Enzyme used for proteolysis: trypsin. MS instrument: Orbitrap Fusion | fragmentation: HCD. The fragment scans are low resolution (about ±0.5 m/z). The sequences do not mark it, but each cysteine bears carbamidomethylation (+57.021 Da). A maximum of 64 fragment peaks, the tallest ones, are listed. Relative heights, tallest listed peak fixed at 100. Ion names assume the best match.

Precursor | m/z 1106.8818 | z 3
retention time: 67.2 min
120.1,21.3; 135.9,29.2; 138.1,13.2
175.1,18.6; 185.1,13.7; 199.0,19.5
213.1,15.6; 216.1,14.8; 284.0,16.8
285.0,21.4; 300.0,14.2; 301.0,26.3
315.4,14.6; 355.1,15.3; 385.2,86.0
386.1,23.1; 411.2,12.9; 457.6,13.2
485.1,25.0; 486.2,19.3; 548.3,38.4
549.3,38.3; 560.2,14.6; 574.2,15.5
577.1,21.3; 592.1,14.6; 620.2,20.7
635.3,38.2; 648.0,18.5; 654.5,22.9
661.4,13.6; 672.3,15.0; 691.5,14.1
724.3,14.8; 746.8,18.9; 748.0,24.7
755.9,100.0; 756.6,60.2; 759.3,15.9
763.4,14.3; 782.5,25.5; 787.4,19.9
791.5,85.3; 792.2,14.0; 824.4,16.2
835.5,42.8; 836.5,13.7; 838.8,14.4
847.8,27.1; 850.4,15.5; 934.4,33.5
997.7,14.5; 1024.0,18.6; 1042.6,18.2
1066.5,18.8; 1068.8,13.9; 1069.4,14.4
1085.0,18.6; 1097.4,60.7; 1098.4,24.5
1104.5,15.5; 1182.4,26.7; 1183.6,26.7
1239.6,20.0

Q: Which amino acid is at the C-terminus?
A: R (arginine).

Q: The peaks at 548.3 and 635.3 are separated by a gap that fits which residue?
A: Taking the difference yields 87.0, in agreement with serine (S), residue mass 87.0.

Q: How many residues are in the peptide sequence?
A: It contains 30 residues.

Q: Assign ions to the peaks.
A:
  175.1 y1
  385.2 y3
  548.3 y4
  635.3 y5
  835.5 y7
  1239.6 y11
  763.4 y14++
  672.3 b6
  787.4 b7
  934.4 b8
  1097.4 b9
  691.5 b12++
  755.9 b13++
  791.5 b14++
  847.8 b15++
  759.3 a7
  1069.4 a9 or b20++
  1182.4 y10 or a10
  120.1 imm(F)
  135.9 imm(Y)
  386.1 y3 13C
  836.5 y7 13C
  1098.4 b9 13C

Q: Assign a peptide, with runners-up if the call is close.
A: RGTEDLDFYIGNEALVASQGPSYSLSYPIR
Conf.: 0.99
Other possibilities: none close

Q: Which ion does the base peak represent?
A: m/z 755.9 is identified as b13++, representing the first 13 residues (RGTEDLDFYIGNE), charge 2+.